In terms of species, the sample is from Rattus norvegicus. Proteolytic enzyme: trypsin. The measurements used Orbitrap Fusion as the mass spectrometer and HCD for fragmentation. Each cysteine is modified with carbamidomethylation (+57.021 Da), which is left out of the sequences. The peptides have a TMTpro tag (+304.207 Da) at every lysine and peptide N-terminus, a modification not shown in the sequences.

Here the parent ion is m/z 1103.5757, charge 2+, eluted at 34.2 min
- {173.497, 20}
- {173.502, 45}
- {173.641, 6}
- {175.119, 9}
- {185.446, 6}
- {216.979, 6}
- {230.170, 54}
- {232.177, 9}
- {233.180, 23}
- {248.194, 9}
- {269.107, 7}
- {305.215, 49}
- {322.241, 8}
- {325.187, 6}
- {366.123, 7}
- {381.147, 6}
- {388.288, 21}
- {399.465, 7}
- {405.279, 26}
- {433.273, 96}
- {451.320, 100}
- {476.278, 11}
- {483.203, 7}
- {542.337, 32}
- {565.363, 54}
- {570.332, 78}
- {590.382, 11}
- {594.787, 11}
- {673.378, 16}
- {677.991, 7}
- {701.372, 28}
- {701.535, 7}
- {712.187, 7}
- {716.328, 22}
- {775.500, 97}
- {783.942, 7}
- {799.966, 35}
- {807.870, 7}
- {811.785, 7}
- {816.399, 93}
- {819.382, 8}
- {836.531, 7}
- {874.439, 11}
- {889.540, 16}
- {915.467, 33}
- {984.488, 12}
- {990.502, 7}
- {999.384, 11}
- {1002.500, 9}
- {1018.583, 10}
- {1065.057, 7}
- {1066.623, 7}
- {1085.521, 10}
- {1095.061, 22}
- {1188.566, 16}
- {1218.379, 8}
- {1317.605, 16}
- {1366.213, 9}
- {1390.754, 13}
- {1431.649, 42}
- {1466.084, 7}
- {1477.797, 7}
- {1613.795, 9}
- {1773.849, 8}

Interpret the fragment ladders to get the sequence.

The uncharged mass of the precursor at m/z 1103.5757 (2+) is 2205.137 Da.

y series, read from the C-terminus, beginning at water plus a proton (19.018):
y1 451.320: +432.302 = K(+304.21)
y2 565.363: +114.043 = N
y4 775.500: +210.137 = a gap that could be L/I + P
y5 889.540: +114.040 = N
y6 1018.583: +129.043 = E
y 1390.754: +372.171 = perhaps W + W
Going from the last y ion to the whole peptide (MH+): 815.39 = an unresolved gap

The b ladder begins at 1.007 (a proton) and is read from the N-terminus:
b1 433.273: +432.266 = Q with the terminal +304.21
b2 570.332: +137.059 = H
b3 701.372: +131.040 = M
b4 816.399: +115.027 = D
b5 915.467: +99.068 = V
b6 1002.500: +87.033 = S
b 1188.566: +186.066 = a gap that could be W, or A + D, or E + G
b 1317.605: +129.039 = E
b 1431.649: +114.044 = N

The steps fix QHMDVS<gap 186.066>EN<gap 210.137>NK, where a mass stands for residues that they leave open.

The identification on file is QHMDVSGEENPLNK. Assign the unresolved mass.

- GE: calculated 186.064, observed 186.066
- PL: calculated 210.137, observed 210.137
Calculated mass 2205.135 Da; observed 2205.137 Da.

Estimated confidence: firm, 99%
Peaks accounted for: 451.320 [y1+], 565.363 [y2+], 775.500 [y4+], 889.540 [y5+], 1018.583 [y6+], 1390.754 [y10+], 433.273 [b1+], 570.332 [b2+], 701.372 [b3+], 816.399 [b4+], 915.467 [b5+], 1002.500 [b6+], 1188.566 [b8+], 594.787 [b8++], 1317.605 [b9+], 1431.649 [b10+], 716.328 [b10++], 984.488 [b6-H2O+], 405.279 [a1+], 542.337 [a2+], 673.378 [a3+], 1095.061 [precursor-NH3++], 269.107 [internal-HM], 325.187 [internal-NPL], 483.203 [internal-HMDV], 305.215 [cleaved tag]